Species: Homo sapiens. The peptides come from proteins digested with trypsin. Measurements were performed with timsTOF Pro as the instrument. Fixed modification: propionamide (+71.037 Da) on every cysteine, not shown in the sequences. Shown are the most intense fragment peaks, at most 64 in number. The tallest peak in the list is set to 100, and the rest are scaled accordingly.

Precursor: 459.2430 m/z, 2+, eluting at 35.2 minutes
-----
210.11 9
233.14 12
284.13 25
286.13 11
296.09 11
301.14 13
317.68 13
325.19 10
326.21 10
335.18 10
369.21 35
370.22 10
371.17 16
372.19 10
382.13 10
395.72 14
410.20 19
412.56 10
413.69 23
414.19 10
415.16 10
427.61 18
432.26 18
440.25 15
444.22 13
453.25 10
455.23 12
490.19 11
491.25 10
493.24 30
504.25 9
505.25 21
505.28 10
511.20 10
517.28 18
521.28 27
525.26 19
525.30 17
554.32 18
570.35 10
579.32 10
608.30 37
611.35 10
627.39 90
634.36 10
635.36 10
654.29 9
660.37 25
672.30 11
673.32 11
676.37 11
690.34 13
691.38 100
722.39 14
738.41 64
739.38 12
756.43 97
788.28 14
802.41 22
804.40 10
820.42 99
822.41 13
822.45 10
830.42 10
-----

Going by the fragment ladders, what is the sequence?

Precursor m/z 459.2430, charge 2+, neutral mass 916.471 Da.

In the y series, reading runs from the C-terminus and begins at water plus a proton (19.018):
y? 521.28: +502.26 = residues not identified by this step
y? 634.36: +113.08 = L/I
y? 691.38: +57.02 = G
y? 820.42: +129.04 = E
MH+ minus the last y ion: 97.06 = P

From a start of one proton (1.007), the b ions read from the N-terminal end:
b? 525.26: +524.25 = residues not identified by this step
b? 672.30: +147.04 = M(+15.99)
MH+ minus water minus the last b ion: 227.17 = a gap, perhaps K + V

Between the cleavages of b 525.26 and y 521.28, by the precursor mass: 128.05 = Q

Partial sequence: PEGLQM(ox)(227.17 Da). I and L are not distinguished.

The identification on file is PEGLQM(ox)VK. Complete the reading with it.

The gap of 227.17 is VK, calculated 227.163.
Total: 916.469 Da calculated, 916.471 Da from the precursor.

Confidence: near certain
Peak identities: 317.68 y5++, 504.25 y4-NH3, 521.28 y4, 525.26 b5, 608.30 b6-CH4SO, 627.39 y6-CH4SO, 634.36 y5, 654.29 b6-H2O, 672.30 b6, 691.38 y6, 756.43 y7-CH4SO, 802.41 y7-H2O, 820.42 y7